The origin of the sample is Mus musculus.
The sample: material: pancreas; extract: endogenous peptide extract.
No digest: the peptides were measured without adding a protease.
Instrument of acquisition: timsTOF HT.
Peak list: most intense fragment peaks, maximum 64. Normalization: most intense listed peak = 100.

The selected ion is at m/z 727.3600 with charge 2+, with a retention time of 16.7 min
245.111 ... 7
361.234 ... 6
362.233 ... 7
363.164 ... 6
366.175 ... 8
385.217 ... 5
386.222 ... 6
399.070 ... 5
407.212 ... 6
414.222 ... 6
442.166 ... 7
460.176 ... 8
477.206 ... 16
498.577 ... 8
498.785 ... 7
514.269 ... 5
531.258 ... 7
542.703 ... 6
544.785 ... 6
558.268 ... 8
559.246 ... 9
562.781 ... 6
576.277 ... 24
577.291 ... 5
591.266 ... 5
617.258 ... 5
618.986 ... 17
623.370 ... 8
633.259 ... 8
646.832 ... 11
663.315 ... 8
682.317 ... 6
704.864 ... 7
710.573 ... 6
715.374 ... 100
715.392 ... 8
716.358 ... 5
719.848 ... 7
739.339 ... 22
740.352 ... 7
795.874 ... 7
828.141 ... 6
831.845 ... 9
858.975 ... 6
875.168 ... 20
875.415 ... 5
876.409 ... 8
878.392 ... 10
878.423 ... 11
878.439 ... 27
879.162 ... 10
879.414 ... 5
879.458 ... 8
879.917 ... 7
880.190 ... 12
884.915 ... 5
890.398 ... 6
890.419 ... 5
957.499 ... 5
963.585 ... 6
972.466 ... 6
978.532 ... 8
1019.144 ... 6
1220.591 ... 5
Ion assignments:
y(7): 715.374
y(8) +Y: 878.439
b(5): 477.206
b(6) +V: 576.277
b(7) +Y: 739.339
b(5)-NH3: 460.176
b(6)-H2O: 558.268
b(6)-NH3: 559.246
b(9)-H2O: 875.415
Candidate sequences:
- YAGGQVYPGEASRV (low, 60%)
- something unlisted (low, 40%)
Precursor neutral mass: 1452.705 Da